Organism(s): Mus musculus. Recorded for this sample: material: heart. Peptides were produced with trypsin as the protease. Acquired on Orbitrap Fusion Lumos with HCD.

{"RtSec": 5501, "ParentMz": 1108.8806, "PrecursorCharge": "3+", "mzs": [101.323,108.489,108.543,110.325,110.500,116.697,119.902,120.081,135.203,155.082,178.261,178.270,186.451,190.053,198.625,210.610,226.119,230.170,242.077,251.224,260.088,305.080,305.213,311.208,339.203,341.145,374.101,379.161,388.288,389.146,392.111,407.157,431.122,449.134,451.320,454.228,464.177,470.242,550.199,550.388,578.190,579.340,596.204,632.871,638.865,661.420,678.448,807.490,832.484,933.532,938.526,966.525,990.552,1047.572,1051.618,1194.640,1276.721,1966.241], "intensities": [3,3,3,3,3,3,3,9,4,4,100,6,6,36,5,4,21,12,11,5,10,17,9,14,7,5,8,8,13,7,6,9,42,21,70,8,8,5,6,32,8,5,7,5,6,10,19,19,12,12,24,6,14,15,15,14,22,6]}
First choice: [Acetyl]-M[Oxidation]DSGFGSDFGGTGGGK[TMTpro]LDPGAIMEQVK[TMTpro]
Chance of being right: 0.90
PTMs: acetylation on the N-terminus, oxidation on M1, a TMTpro tag on K16 and a TMTpro tag on K27 | Calculated monoisotopic mass: 3323.6299 Da | Precursor error: -3.0 ppm | Bonds covered: 12 of 26 | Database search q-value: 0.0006 | Species: Mus musculus | Residues the ladder does not order: G6-D18, P19-A21
Peaks accounted for: y1 451.320, b4-H2O 431.122, b1 190.053, y2 550.388, y5 938.526, y9 1276.721, b4 449.134, internal PGA 226.119, y3 678.448, y4 807.490, b2 305.080, y6 1051.618, internal DSG-H2O 242.077, internal DSG 260.088, y3-NH3 661.420, tag ion 305.213, imm(F) 120.081, internal DSGF 407.157, b5-H2O 578.190, b3-H2O 374.101, internal MEQ 389.146, b5 596.204, internal PGAI 339.203, b3 392.111, y9++ 638.865, internal DPGA 341.145, internal PGAIM 470.242, internal PG 155.082